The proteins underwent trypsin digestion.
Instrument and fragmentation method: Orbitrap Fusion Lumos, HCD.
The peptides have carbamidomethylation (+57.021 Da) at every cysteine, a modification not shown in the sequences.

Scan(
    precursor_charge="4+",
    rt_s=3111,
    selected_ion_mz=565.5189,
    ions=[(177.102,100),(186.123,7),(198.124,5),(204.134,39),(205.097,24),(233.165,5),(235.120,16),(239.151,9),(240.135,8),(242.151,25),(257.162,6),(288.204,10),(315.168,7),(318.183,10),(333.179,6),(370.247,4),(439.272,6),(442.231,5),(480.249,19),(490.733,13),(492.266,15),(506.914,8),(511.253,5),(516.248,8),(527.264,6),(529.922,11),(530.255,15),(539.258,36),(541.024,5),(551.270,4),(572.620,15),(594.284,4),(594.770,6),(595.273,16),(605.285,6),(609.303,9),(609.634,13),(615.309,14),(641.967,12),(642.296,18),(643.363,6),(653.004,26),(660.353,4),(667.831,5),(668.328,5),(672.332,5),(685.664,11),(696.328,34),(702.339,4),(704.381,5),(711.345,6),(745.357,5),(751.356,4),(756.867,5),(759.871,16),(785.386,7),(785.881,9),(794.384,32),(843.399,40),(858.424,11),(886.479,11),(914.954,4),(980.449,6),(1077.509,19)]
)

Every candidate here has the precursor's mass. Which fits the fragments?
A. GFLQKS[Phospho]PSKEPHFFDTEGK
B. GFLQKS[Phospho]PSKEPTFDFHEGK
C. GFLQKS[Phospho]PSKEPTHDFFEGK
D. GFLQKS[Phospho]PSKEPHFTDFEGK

D fits best. b and y ions with a match: 17 for A, 15 for B, 16 for C and 19 for D.

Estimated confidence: almost certain
Ion assignments:
mz,ion
204.134,y2
333.179,y3
480.249,y4
595.273,y5
696.328,y6
843.399,y7
980.449,y8
490.733,y8²⁺
1077.509,y9
539.258,y9²⁺
667.831,y11²⁺
711.345,y12²⁺
759.871,y13²⁺
506.914,y13³⁺
605.285,y15³⁺
685.664,y17³⁺
551.270,y18⁴⁺
205.097,b2
318.183,b3
527.264,b9²⁺
186.123,y2-H2O
315.168,y3-H2O
530.255,y9-H2O²⁺
594.770,y10-H2O²⁺
702.339,y12-H2O²⁺
751.356,y13-NH3²⁺
794.384,y14-H3PO4²⁺
858.424,y15-H3PO4²⁺
643.363,b6-H3PO4
914.954,b16-H3PO4²⁺
177.102,a2
541.024,p-H3PO4⁴⁺
235.120,int(PH)
242.151,int(LQ)
257.162,int(QK)
370.247,int(LQK)
442.231,int(PSKE)
668.328,y11²⁺+i